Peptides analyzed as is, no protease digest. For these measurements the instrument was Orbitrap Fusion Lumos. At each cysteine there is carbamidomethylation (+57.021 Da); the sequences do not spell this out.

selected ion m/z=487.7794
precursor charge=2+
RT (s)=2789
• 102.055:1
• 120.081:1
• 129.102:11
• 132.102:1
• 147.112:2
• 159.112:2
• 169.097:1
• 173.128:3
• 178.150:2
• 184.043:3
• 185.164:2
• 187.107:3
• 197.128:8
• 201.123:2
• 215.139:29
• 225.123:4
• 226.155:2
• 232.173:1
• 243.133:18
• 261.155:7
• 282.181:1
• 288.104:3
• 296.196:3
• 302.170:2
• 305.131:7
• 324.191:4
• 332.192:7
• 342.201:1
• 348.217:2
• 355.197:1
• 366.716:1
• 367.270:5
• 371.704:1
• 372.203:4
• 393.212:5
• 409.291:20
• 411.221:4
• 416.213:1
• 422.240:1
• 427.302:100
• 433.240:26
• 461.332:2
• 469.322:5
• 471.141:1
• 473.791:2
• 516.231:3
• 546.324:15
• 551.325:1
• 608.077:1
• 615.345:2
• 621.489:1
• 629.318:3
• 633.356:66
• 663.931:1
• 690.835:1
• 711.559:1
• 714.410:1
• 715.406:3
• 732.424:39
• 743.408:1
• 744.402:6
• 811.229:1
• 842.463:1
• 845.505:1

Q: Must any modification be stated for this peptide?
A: No modification to report.

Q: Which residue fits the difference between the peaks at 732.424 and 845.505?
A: The interval measures 113.081 and matches leucine or isoleucine (L/I), residue mass 113.084.

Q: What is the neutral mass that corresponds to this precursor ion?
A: Using (m/z − 1.00728) × 2, the mass is 973.544 Da.

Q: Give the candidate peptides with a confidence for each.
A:
  ELVSITANK (near certain)

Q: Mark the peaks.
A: 102.055 = a1+, 129.102 = y1-H2O+, 147.112 = y1+, 159.112 = internal VS-CO, 169.097 = internal VS-H2O, 173.128 = internal SI-CO, 187.107 = internal VS, 201.123 = internal SI, 215.139 = a2+, 225.123 = b2-H2O+, 243.133 = b2+, 261.155 = y2+, 302.170 = internal SIT, 324.191 = b3-H2O+, 332.192 = y3+, 342.201 = b3+, 366.716 = y7++, 411.221 = b4-H2O+, 416.213 = y4-NH3+, 433.240 = y4+, 546.324 = y5+, 615.345 = y6-H2O+, 633.356 = y6+, 732.424 = y7+, 845.505 = y8+

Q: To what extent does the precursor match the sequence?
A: The calculated value is m/z 487.7795, and the resulting error is -0.2 ppm.